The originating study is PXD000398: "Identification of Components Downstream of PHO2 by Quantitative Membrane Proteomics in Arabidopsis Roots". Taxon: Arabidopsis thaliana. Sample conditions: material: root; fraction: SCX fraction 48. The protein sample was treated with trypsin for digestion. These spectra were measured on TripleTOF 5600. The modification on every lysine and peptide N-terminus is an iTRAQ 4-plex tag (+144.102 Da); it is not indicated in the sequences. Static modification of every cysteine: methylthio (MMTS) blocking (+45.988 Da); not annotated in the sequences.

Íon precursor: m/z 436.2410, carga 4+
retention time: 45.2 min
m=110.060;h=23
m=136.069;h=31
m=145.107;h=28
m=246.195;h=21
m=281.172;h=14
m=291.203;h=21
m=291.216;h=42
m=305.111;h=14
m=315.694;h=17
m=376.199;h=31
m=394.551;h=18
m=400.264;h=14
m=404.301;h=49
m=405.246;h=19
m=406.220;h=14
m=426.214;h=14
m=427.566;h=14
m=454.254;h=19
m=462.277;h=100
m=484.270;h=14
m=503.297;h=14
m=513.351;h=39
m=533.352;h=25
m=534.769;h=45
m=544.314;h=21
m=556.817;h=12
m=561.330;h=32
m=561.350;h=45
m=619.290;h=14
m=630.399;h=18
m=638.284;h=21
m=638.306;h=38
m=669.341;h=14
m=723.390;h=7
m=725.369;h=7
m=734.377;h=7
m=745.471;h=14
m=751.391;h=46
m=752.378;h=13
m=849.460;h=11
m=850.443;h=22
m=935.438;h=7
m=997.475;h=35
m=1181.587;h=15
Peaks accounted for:
* 291.22 = y1
* 376.20 = b6(2+)
* 426.21 = b3
* 462.28 = y3
* 534.77 = b9(2+)
* 544.31 = y4-17
* 561.35 = y4
* 638.31 = b5
* 669.34 = b12(2+)
* 723.39 = a6
* 745.47 = y6
* 751.39 = b6
* 850.44 = b7
* 997.48 = b8
Ranked matches:
1) HGSPDIVM(ox)ALVGNK, probability 99%
Mods: oxidation on M8
Molecular formula: C70[13C]6H128N20[15N]2O22S
Theoretical neutral mass: 1740.9436 Da
Precursor mass error: -5.0 ppm
Matched intensity: 46%
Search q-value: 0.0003
Neutral mass: 1740.935 Da